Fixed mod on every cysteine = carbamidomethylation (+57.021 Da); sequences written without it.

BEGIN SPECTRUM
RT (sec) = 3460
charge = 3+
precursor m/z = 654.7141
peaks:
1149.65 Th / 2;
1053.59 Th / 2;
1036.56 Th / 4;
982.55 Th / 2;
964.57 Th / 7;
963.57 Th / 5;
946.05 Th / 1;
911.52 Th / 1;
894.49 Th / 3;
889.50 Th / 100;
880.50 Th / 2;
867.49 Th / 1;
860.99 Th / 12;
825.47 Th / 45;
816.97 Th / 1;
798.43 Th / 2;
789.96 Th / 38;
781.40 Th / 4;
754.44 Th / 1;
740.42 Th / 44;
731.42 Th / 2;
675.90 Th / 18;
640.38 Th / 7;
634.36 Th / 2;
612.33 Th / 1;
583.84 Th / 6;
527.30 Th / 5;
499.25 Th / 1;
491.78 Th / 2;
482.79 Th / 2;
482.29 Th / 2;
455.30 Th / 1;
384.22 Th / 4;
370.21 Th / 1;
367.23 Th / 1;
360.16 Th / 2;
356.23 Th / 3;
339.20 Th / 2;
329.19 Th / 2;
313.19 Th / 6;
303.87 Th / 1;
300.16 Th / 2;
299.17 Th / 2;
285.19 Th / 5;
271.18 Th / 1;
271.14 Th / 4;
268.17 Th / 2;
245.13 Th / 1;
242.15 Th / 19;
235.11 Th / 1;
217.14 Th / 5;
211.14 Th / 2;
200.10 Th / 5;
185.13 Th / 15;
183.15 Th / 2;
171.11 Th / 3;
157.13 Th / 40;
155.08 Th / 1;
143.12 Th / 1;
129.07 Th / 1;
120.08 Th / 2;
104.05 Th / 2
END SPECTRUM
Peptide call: ALGAAVEALLAALGAANRGPR
Conf.: confident
Runners-up: none found
PTMs: none | Cleavages seen: 14 of 20 | Protein's organism: Homo sapiens | Residues the ladder does not order: G14-R18, G19-R21
Identified fragments: 129.07 (GA internal), 143.12 (LG-CO internal), 155.08 (GP internal), 157.13 (a2), 171.11 (LG internal), 185.13 (b2), 200.10 (GAA internal), 242.15 (b3), 285.19 (a4), 299.17 (GAAV internal), 300.16 (AVE internal), 313.19 (b4), 329.19 (y3), 356.23 (a5), 384.22 (b5), 491.78 (y10++), 527.30 (y11++), 583.84 (y12++), 612.33 (b7), 640.38 (y13++), 675.90 (y14++), 731.42 (y15-H2O++), 740.42 (y15++), 781.40 (y8-NH3), 789.96 (y16++), 798.43 (y8), 816.97 (y17-NH3++), 825.47 (y17++), 860.99 (y18++), 880.50 (y19-H2O++), 889.50 (y19++), 894.49 (y9-NH3), 911.52 (y9), 946.05 (y20++), 982.55 (y10), 1036.56 (y11-NH3), 1053.59 (y11), 1149.65 (y12-NH3)

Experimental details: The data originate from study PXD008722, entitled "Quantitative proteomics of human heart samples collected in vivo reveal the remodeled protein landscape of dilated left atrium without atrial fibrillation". The sample was sourced from Homo sapiens. The sample: material: right atrium biopsy; clinical group: mitral valve regurgitation; fraction: 8. Protein cleavage by trypsin. Instrument: Q Exactive (fragmentation by HCD).